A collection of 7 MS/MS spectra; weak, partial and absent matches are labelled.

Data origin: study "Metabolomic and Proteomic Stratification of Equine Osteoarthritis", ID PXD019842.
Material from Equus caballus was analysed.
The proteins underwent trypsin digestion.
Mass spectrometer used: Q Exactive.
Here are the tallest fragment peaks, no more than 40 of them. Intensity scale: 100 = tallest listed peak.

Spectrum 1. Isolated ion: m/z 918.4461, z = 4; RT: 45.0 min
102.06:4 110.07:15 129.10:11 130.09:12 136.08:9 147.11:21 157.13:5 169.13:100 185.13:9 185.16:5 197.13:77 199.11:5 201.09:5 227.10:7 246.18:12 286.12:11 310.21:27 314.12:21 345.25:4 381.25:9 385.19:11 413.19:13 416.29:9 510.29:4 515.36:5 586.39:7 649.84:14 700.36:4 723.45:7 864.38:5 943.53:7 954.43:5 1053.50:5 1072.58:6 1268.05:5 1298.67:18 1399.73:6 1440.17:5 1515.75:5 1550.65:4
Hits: none found
Observed mass: 3669.755 Da

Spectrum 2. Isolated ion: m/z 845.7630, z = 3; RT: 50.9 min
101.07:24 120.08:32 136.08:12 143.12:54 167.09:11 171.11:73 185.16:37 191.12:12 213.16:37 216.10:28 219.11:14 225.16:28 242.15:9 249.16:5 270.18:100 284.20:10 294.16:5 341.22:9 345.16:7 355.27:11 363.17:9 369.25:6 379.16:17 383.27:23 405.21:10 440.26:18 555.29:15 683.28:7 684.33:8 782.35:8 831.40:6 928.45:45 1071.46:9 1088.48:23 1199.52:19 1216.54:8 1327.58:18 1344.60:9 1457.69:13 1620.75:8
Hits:
1. GLVLVAFSQYLQQC[Carbamidomethyl]PFEDH[Carbamidomethyl]VK, 70%
Observed mass: 2534.267 Da
Peak labels: [(101.07, "imm. Q"), (120.08, "imm. F"), (136.08, "imm. Y"), (143.12, "a2"), (171.11, "b2"), (185.16, "internal LV-CO"), (191.12, "internal AF-CO"), (213.16, "internal LV"), (216.10, "internal SQ"), (219.11, "internal AF"), (242.15, "internal LQ"), (270.18, "b3"), (284.20, "internal LVA"), (294.16, "internal H[Carbamidomethyl]V"), (345.16, "internal FSQ-H2O"), (355.27, "a4"), (363.17, "internal FSQ"), (379.16, "internal SQY"), (383.27, "b4"), (405.21, "internal QYL"), (440.26, "y3"), (555.29, "y4"), (683.28, "internal PFEDH[Carbamidomethyl]"), (684.33, "y5"), (782.35, "internal PFEDH[Carbamidomethyl]V"), (831.40, "y6"), (928.45, "y7"), (1071.46, "y8-NH3"), (1088.48, "y8"), (1199.52, "y9-NH3"), (1216.54, "y9"), (1327.58, "y10-NH3"), (1344.60, "y10"), (1457.69, "y11"), (1620.75, "y12")]

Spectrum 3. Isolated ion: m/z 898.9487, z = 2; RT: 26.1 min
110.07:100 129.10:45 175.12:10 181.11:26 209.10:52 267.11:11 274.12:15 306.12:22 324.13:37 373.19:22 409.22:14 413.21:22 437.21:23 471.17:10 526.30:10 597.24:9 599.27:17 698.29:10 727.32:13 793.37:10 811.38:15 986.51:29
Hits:
1. HADIC[Carbamidomethyl]TLPEDEKQIK, 90%
Formula: C76H125N21O27S
Calculated monoisotopic mass: 1795.8774 Da
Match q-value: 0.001
Observed mass: 1795.883 Da
Peak labels: [(110.07, "imm. H"), (129.10, "y1-H2O"), (181.11, "a2"), (209.10, "b2"), (274.12, "internal IC[Carbamidomethyl]"), (306.12, "b3-H2O"), (324.13, "b3"), (409.22, "a4"), (437.21, "b4"), (471.17, "internal PEDE"), (597.24, "b5"), (599.27, "internal PEDEK"), (698.29, "b6"), (727.32, "internal PEDEKQ"), (793.37, "b7-H2O"), (811.38, "b7"), (986.51, "y8")]

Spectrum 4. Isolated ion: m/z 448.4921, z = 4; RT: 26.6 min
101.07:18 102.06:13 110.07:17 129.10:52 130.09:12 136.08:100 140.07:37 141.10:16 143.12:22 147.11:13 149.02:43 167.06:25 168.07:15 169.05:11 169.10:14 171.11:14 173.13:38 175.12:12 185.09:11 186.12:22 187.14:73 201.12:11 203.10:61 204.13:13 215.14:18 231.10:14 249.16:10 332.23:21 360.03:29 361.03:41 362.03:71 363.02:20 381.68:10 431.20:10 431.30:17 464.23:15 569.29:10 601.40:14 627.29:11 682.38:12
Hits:
1. TEPQTHYYAVAVVK[Carbamidomethyl]K, 40%
Observed mass: 1789.939 Da
Peak labels: [(101.07, "imm. Q"), (102.06, "imm. E"), (110.07, "imm. H"), (129.10, "y1-H2O"), (130.09, "y1-NH3"), (136.08, "imm. Y"), (147.11, "y1"), (203.10, "a2"), (231.10, "b2"), (332.23, "y2"), (431.30, "y3"), (464.23, "internal PQTH"), (601.40, "y5"), (627.29, "internal PQTHY")]

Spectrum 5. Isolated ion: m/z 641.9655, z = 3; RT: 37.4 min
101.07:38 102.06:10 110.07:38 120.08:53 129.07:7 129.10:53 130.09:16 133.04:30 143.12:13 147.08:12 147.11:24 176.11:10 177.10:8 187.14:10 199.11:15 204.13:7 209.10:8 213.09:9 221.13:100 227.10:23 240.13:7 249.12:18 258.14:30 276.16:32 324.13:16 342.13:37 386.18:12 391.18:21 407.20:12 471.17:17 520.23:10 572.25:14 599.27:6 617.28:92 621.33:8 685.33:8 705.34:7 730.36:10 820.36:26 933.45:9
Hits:
1. TFTFHADIC[Carbamidomethyl]TLPEDEK, 99%
Formula: C85H126N20O29S
Calculated monoisotopic mass: 1922.8720 Da
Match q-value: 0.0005
Observed mass: 1922.875 Da
Peak labels: [(102.06, "imm. E"), (110.07, "imm. H"), (120.08, "imm. F"), (129.10, "y1-H2O"), (130.09, "y1-NH3"), (133.04, "imm. C(cam)"), (147.11, "y1"), (199.11, "internal PE-CO"), (209.10, "internal HA"), (221.13, "a2"), (227.10, "internal PE"), (249.12, "b2"), (258.14, "y2-H2O"), (276.16, "y2"), (324.13, "internal HAD"), (342.13, "internal PED"), (386.18, "internal TFH"), (391.18, "y3"), (471.17, "internal PEDE"), (520.23, "y4"), (599.27, "y5-H2O"), (617.28, "y5"), (705.34, "b6"), (730.36, "y6"), (820.36, "b7"), (933.45, "b8")]

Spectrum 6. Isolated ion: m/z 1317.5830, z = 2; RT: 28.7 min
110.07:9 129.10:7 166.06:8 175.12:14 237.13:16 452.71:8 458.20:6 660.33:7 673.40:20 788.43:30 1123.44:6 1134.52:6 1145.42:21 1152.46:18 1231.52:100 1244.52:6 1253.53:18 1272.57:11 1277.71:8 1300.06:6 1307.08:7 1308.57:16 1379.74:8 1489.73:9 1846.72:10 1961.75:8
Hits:
1. VHKEC[Carbamidomethyl]C[Carbamidomethyl]HGDLLEC[Carbamidomethyl]ADDRADLAK + a sodium ion in place of a proton (+21.982 Da) (site open), 40%
Observed mass: 2633.151 Da
Peak labels: [(110.07, "imm. H"), (129.10, "y1-H2O"), (237.13, "b2"), (458.20, "internal ADDR"), (673.40, "y6"), (788.43, "y7"), (1134.52, "y10"), (1145.42, "b9"), (1152.46, "b19++"), (1244.52, "b21++"), (1308.57, "p-H2O++"), (1489.73, "y13"), (1846.72, "b15"), (1961.75, "b16")]

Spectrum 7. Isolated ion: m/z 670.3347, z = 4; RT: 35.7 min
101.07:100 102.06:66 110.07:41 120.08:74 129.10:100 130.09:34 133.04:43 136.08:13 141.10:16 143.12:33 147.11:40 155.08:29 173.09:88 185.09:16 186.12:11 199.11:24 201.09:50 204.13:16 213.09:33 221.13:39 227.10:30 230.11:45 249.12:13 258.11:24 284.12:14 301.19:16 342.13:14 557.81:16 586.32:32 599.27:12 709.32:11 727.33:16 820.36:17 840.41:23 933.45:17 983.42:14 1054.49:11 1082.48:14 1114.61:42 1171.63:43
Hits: unidentified
Observed mass: 2677.310 Da